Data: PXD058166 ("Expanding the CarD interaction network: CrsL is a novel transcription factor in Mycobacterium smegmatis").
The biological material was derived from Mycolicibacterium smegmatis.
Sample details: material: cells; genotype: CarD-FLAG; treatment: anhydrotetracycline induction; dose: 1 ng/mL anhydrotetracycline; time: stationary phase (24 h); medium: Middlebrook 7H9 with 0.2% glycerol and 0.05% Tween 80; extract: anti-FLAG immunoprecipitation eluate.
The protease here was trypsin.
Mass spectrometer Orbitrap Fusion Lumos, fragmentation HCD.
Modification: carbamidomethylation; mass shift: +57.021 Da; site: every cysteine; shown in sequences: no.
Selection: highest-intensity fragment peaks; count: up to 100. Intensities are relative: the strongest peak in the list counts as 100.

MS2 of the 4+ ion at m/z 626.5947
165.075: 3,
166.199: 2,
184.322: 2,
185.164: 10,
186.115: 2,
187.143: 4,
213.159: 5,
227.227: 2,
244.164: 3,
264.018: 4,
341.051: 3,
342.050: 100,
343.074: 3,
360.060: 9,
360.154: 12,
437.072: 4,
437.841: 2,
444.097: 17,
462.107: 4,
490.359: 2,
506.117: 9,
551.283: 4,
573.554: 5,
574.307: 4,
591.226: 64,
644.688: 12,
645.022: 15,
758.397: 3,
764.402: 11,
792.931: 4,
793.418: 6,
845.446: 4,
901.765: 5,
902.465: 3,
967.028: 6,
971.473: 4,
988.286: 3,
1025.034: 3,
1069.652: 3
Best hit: LVPFDPHLEEGAEISLDRLKPK 60%
Precursor neutral mass: 2502.350 Da
Fragment assignments: 645.022 y17+++ 13C, 644.688 y17+++, 764.402 y20+++, 185.164 a2+, 573.554 y20++++, 213.159 b2+, 792.931 y14++, 244.164 y2+